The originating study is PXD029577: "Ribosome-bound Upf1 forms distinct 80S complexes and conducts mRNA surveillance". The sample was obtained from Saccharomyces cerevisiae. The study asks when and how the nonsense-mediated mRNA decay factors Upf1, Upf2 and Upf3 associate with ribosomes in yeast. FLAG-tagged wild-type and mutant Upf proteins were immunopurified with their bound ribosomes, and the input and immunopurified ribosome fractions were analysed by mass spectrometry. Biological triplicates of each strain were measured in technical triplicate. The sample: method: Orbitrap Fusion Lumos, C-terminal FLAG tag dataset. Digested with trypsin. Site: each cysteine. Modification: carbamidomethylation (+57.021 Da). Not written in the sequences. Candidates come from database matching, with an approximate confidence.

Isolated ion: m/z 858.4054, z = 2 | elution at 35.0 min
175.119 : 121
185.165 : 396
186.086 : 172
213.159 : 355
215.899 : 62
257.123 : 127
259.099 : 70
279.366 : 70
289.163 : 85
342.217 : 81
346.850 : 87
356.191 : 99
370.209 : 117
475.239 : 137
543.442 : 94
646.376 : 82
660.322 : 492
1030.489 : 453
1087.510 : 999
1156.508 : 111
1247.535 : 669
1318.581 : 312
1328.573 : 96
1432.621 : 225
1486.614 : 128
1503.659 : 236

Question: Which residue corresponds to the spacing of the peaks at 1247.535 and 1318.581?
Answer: Gap of 71.046 observed, consistent with residue mass 71.037 for alanine (A).

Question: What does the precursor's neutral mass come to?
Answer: The value is 1714.796 Da, the product of (m/z − 1.00728) and 2.

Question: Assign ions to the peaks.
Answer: 1087.510 (y9), 1247.535 (y10), 660.322 (y5), 1030.489 (y8), 185.165 (a2), 213.159 (b2), 1318.581 (y11), 1503.659 (y13), 1432.621 (y12), 186.086 (int AN), 475.239 (y3), 257.123 (int ANA), 175.119 (y1), 370.209 (int LANA), 289.163 (y2)

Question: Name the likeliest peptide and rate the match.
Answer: VLANACGPCIGQWNR [99%]

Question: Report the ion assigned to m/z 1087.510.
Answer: Peak m/z 1087.510 -> y9: the last 9 residues (GPCIGQWNR), charge 1+.

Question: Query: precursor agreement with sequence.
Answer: The computed m/z is 858.4089; the error is therefore -4.0 ppm.